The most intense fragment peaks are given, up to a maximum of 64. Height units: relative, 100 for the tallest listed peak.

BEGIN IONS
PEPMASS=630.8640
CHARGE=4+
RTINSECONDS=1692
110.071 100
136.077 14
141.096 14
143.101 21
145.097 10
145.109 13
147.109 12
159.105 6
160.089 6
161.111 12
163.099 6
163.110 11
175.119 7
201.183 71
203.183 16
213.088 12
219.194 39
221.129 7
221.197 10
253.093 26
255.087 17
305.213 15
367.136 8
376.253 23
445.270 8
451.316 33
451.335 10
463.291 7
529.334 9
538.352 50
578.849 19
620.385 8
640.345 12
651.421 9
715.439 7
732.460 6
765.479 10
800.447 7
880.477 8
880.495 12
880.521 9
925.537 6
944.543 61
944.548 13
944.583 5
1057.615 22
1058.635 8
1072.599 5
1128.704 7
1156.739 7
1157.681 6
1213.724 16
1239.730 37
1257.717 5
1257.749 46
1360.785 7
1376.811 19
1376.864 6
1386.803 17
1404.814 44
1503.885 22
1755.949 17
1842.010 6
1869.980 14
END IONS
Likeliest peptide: [iTRAQ8plex]-ASIRPDIVTFVHDNISK[iTRAQ8plex] (prob. 99%)
PTMs: an iTRAQ 8-plex tag on the N-terminus and an iTRAQ 8-plex tag on K17
Monoisotopic mass: 2519.4321 Da
Explained intensity: 54%
Bonds covered: 13 of 16
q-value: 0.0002
Residues whose order the peaks leave open: S2-R4, P5-D6
Fragment assignments: 451.316 (y1), 538.352 (y2), 651.421 (y3), 765.479 (y4), 880.495 (y5), 376.253 (b1), 732.460 (b4), 944.548 (b6), 1057.615 (b7), 578.849 (b8(2+)), 1257.749 (b9), 1404.814 (b10), 1503.885 (b11), 1755.949 (b13), 1869.980 (b14), 445.270 (b2-H2O), 715.439 (b4-NH3), 1239.730 (b9-H2O), 1386.803 (b10-H2O), 1376.811 (a10), 1842.010 (a14), 213.088 (int PD), 253.093 (int HD), 367.136 (int HDN), 110.071 (Imm-H), 305.213 (tag ion)

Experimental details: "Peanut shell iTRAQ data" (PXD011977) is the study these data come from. The sample was obtained from Arachis hypogaea. Protein digestion was performed with trypsin. The instrument in this experiment was TripleTOF 5600.